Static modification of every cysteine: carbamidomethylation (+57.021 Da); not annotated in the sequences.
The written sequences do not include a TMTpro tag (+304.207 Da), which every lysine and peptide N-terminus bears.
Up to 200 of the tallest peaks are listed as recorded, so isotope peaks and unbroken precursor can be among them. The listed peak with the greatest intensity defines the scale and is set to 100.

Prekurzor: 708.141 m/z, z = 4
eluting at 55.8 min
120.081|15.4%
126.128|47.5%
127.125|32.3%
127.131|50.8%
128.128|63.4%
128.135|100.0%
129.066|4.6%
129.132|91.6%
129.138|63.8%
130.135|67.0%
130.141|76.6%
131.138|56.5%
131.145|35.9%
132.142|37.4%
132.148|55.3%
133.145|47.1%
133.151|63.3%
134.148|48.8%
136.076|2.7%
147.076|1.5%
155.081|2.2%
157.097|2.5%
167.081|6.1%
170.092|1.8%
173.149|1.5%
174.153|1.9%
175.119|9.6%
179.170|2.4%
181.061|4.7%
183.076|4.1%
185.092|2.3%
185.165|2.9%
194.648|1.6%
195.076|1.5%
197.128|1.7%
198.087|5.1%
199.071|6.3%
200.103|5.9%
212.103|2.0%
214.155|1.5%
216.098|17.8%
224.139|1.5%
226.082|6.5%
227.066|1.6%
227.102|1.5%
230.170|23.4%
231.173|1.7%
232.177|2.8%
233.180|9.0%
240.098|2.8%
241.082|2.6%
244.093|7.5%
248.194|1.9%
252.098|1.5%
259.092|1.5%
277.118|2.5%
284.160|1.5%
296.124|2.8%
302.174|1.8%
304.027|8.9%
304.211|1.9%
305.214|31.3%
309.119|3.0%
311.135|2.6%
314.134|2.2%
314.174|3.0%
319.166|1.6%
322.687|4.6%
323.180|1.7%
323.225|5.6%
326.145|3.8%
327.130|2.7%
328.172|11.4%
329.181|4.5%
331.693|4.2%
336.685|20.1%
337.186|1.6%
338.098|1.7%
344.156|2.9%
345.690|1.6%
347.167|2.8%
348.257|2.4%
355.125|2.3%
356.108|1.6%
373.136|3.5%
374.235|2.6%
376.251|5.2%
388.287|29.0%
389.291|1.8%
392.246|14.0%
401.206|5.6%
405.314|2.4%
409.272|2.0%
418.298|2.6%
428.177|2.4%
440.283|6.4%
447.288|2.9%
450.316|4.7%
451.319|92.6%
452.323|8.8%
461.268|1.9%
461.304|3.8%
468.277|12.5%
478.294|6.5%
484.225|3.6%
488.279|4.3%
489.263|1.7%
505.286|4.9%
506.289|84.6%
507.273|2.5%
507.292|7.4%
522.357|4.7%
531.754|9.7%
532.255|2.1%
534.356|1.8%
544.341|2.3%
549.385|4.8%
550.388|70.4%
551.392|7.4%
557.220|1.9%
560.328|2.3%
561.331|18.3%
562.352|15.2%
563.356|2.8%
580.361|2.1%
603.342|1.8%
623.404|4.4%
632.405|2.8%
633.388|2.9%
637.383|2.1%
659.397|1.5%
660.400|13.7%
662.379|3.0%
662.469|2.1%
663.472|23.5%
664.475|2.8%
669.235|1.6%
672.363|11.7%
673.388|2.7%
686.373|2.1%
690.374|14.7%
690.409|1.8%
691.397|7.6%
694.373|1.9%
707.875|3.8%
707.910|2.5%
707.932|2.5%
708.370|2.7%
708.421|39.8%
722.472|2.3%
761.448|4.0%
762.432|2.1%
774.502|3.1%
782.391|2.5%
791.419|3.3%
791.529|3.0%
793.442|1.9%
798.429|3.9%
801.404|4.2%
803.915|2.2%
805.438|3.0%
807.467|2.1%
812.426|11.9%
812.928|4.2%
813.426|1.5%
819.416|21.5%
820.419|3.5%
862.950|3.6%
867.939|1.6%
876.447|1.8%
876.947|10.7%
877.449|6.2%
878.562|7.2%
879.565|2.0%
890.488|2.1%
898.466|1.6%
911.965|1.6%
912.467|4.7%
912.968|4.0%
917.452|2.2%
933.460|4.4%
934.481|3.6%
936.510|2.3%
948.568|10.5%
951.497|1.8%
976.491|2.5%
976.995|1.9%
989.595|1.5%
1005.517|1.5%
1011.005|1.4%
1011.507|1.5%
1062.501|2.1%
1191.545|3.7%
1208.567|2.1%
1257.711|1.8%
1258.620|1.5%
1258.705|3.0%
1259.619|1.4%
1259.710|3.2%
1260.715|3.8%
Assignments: {"128.135": "reporter ion", "451.319": "y1", "129.132": "reporter ion", "506.289": "b2", "130.141": "reporter ion", "550.388": "y2", "130.135": "reporter ion", "129.138": "reporter ion", "128.128": "reporter ion", "133.151": "reporter ion", "131.138": "reporter ion", "132.148": "reporter ion", "127.131": "reporter ion", "134.148": "reporter ion", "126.128": "reporter ion", "133.145": "reporter ion", "132.142": "reporter ion", "131.145": "reporter ion", "127.125": "reporter ion", "305.214": "intact tag", "663.472": "y3", "819.416": "b5", "216.098": "internal QS", "562.352": "internal EK", "690.374": "b4", "392.246": "b1", "812.426": "b9++", "672.363": "b4-H2O", "876.947": "b10++", "452.323": "y1 M+1", "691.397": "internal EEK", "244.093": "internal EN", "507.292": "b2 M+1", "551.392": "y2 M+1", "878.562": "y5", "226.082": "internal EN-H2O", "478.294": "a2", "877.449": "b10++ M+1", "167.081": "internal PS-H2O", "200.103": "internal AQ", "198.087": "internal QS-H2O", "912.467": "b11++", "329.181": "internal SQL", "933.460": "b6", "488.279": "b2-H2O", "801.404": "b5-H2O", "812.928": "b9++ M+1", "761.448": "internal KEAQ", "912.968": "b11++ M+1", "326.145": "internal QSQ-H2O", "1191.545": "b8", "820.419": "b5 M+1", "373.136": "internal ENE", "791.419": "a5", "774.502": "y4-NH3", "805.438": "internal NEEK", "791.529": "y4", "662.379": "a4", "633.388": "internal KEA", "344.156": "internal QSQ", "563.356": "internal EK M+1", "664.475": "y3 M+1", "296.124": "internal PSE-H2O", "673.388": "internal EEK-H2O", "241.082": "internal EE-H2O", "976.491": "b12++", "157.097": "internal PS-CO", "428.177": "internal NPSE", "185.092": "internal PS", "544.341": "internal EK-H2O", "355.125": "internal ENE-H2O", "803.915": "b9-NH3++", "314.134": "internal PSE", "762.432": "internal EKEA", "1062.501": "b7", "879.565": "y5 M+1", "212.103": "internal NP", "976.995": "b12++ M+1", "557.220": "internal PSENE", "603.342": "b3", "534.356": "internal EK-CO", "489.263": "b2-NH3", "867.939": "b10-H2O++", "989.595": "y6-NH3", "259.092": "internal EE", "813.426": "b9++ M+2", "1011.507": "b13-H2O++ M+1", "1011.005": "b13-H2O++"}
Sequence: SNPSENEEKEAQSQLVK, confident
Theoretical neutral mass: 2828.5338 Da
Intensity explained: 76%
Backbone bonds with an ion: 16 of 16
From protein: DnaJ homolog subfamily C member 3 (Dnajc3, Q9R0T3)
Position in protein: 134-150
Taxon: Rattus norvegicus
Observed mass: 2828.535 Da
Residues the ladder does not order: none

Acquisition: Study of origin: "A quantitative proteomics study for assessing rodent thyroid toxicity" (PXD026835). The specimen is from Rattus norvegicus. Experimental condition: strain: Wistar (RjHan:WI), male; material: liver; fraction: 2. Cleaved with trypsin. Which instrument and fragmentation? Q Exactive HF and HCD.